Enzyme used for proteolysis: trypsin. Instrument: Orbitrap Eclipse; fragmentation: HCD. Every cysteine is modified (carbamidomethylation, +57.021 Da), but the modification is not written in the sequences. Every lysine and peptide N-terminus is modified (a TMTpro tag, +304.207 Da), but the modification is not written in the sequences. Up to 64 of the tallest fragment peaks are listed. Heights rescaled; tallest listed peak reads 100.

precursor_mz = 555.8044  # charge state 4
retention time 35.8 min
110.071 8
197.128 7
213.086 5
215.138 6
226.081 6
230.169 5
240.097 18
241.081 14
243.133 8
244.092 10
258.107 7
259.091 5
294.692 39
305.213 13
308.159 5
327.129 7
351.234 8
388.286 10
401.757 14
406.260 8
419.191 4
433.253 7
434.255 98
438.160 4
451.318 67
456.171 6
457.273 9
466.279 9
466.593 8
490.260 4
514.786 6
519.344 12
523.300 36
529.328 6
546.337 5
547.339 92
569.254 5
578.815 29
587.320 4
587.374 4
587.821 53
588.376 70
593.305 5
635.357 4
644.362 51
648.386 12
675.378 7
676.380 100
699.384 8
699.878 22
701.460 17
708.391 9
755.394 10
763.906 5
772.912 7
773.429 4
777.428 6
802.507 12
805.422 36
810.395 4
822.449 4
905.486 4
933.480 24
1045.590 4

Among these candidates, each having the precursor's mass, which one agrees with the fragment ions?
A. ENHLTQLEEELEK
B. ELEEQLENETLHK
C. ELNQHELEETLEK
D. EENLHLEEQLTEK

The answer is B, ELEEQLENETLHK.

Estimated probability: 0.99
Peaks accounted for:
110.071: imm. H
197.128: TL-H2O internal
215.138: TL internal
226.081: EN-H2O internal
240.097: EQ-H2O internal
241.081: EE-H2O internal
243.133: LE internal
244.092: EN internal
258.107: EQ internal
259.091: EE internal
294.692: y2++
305.213: tag ion
351.234: y3++
401.757: y4++
406.260: a1
434.255: b1
451.318: y1
457.273: y5-H2O++
466.279: y5++
514.786: y6-NH3++
519.344: a2
523.300: y6++
529.328: b2-H2O
547.339: b2
578.815: y7-H2O++
587.821: y7++
588.376: y2
635.357: y8-H2O++
644.362: y8++
648.386: a3
676.380: b3
699.384: y9-H2O++
699.878: y9-NH3++
701.460: y3
708.391: y9++
763.906: y10-H2O++
772.912: y10++
777.428: a4
802.507: y4
805.422: b4
905.486: a5
933.480: b5
1045.590: y6